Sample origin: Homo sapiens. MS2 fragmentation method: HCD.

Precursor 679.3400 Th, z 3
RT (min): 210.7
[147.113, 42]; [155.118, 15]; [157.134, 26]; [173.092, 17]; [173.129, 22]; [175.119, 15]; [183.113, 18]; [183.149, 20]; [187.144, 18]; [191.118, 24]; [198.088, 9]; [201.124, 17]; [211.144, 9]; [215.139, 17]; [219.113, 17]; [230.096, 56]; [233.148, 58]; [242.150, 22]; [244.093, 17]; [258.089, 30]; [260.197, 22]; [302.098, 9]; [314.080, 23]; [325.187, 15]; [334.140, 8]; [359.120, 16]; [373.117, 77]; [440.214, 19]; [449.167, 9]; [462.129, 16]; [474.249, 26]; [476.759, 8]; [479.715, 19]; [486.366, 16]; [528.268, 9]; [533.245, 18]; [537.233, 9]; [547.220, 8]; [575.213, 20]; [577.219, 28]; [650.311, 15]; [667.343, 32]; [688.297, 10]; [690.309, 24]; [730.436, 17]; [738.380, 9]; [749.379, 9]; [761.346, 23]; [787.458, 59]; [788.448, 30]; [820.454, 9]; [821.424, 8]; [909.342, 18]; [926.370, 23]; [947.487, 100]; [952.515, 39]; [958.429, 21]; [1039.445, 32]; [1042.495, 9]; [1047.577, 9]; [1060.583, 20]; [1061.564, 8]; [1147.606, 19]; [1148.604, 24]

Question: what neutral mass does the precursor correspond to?
The calculation (m/z − 1.00728) × 3 returns 2034.998 Da.

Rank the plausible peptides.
{"FADDQIAQSLC[Carbamidomethyl]GEDLIIK": "very strong"}

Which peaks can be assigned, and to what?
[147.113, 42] [y1]; [155.118, 15] [n/a]; [157.134, 26] [n/a]; [173.092, 17] [n/a]; [173.129, 22] [n/a]; [175.119, 15] [n/a]; [183.113, 18] [n/a]; [183.149, 20] [n/a]; [187.144, 18] [y3 2+]; [191.118, 24] [a2]; [198.088, 9] [n/a]; [201.124, 17] [n/a]; [211.144, 9] [n/a]; [215.139, 17] [n/a]; [219.113, 17] [b2]; [230.096, 56] [n/a]; [233.148, 58] [n/a]; [242.150, 22] [n/a]; [244.093, 17] [n/a]; [258.089, 30] [n/a]; [260.197, 22] [y2]; [302.098, 9] [internal ADD]; [314.080, 23] [n/a]; [325.187, 15] [n/a]; [334.140, 8] [b3]; [359.120, 16] [internal DDQ]; [373.117, 77] [n/a]; [440.214, 19] [n/a]; [449.167, 9] [b4]; [462.129, 16] [internal C[Carbamidomethyl]GED]; [474.249, 26] [y8 2+]; [476.759, 8] [n/a]; [479.715, 19] [n/a]; [486.366, 16] [y4]; [528.268, 9] [n/a]; [533.245, 18] [n/a]; [537.233, 9] [n/a]; [547.220, 8] [n/a]; [575.213, 20] [n/a]; [577.219, 28] [b5]; [650.311, 15] [n/a]; [667.343, 32] [n/a]; [688.297, 10] [n/a]; [690.309, 24] [b6]; [730.436, 17] [y6]; [738.380, 9] [n/a]; [749.379, 9] [n/a]; [761.346, 23] [b7]; [787.458, 59] [y7]; [788.448, 30] [n/a]; [820.454, 9] [n/a]; [821.424, 8] [n/a]; [909.342, 18] [n/a]; [926.370, 23] [n/a]; [947.487, 100] [y8]; [952.515, 39] [n/a]; [958.429, 21] [b9-H2O]; [1039.445, 32] [n/a]; [1042.495, 9] [n/a]; [1047.577, 9] [n/a]; [1060.583, 20] [n/a]; [1061.564, 8] [n/a]; [1147.606, 19] [y10]; [1148.604, 24] [y10 iso1]

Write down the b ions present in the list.
b2, b3, b4, b5, b6 and b7.

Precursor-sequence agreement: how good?
Calculated m/z: 679.3383; error: +2.4 ppm.